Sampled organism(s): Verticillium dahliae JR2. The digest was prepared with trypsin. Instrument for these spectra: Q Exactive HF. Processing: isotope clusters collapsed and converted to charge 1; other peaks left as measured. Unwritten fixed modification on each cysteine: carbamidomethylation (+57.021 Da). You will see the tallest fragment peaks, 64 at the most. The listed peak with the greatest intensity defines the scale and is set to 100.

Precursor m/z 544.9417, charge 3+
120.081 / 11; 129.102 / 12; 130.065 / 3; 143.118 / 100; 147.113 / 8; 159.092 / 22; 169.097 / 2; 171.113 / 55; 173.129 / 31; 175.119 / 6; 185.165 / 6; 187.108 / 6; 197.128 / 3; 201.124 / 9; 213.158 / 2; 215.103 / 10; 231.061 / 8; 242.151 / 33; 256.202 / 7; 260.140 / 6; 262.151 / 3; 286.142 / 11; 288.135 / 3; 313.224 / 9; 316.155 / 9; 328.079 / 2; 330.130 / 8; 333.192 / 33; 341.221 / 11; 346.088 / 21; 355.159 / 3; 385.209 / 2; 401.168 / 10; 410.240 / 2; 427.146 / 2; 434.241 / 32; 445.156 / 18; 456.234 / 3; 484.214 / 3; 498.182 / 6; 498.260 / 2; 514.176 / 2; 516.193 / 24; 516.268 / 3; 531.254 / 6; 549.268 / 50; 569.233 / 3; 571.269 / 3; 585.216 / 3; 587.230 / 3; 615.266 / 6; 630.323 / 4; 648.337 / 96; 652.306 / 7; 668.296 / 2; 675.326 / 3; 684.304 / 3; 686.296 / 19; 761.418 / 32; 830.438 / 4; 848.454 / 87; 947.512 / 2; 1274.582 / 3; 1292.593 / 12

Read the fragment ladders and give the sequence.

The precursor m/z of 544.9417 at charge 3+ translates to a neutral mass of 1631.803 Da.

y series | from C-terminus | start H2O + H+ (19.018):
y1 147.113: +128.095 = K
y2 333.192: +186.079 = W
y3 434.241: +101.049 = T
y4 549.268: +115.027 = D
y5 648.337: +99.069 = V
y6 761.418: +113.081 = L/I
y7 848.454: +87.036 = S
y8 947.512: +99.058 = V
y ion 1292.593: +345.081 = a gap, not read here
Last y ion to MH+: 340.22 = a gap, not read here

For the b series, read from the N-terminus and start from a proton (1.007):
b2 171.113: +170.106 = a gap that fits A + V, or G + L/I (order open)
b3 242.151: +71.038 = A
b4 341.221: +99.070 = V
b6 571.269: +230.048 = perhaps D + D
b7 686.296: +115.027 = D

Reading, N- to C-terminus: <gap 170.106>AV<gap 230.048>DVSLVDTWK (unresolved stretches are given as masses). Any L could be I.

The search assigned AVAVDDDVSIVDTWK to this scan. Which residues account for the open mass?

Gap 170.106 -> AV (170.106)
Gap 230.048 -> DD (230.054)
Its calculated mass is 1631.804 Da, and the precursor gives 1631.803.

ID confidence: very high, 99%
Interpreted peaks: y(1)-H2O at 129.102; a(2) at 143.118; y(1) at 147.113; imm. W at 159.092; int. VS-H2O at 169.097; b(2) at 171.113; int. SI-CO at 173.129; int. IV-CO at 185.165; int. VS at 187.108; int. SI at 201.124; int. IV at 213.158; int. VD at 215.103; int. DD at 231.061; b(3) at 242.151; int. TW-CO at 260.140; int. AVD at 286.142; int. TW at 288.135; a(4) at 313.224; y(5)-NH3(2+) at 316.155; int. VDD at 330.130; y(2) at 333.192; b(4) at 341.221; int. DDD at 346.088; int. VAVD at 385.209; int. AVDD at 401.168; y(3) at 434.241; int. VDDD at 445.156; y(4)-H2O at 531.254; y(4) at 549.268; b(6) at 571.269; y(5)-H2O at 630.323; y(5) at 648.337; b(7)-H2O at 668.296; b(7) at 686.296; y(6) at 761.418; y(7)-H2O at 830.438; y(7) at 848.454; y(8) at 947.512; y(11)-H2O at 1274.582; y(11) at 1292.593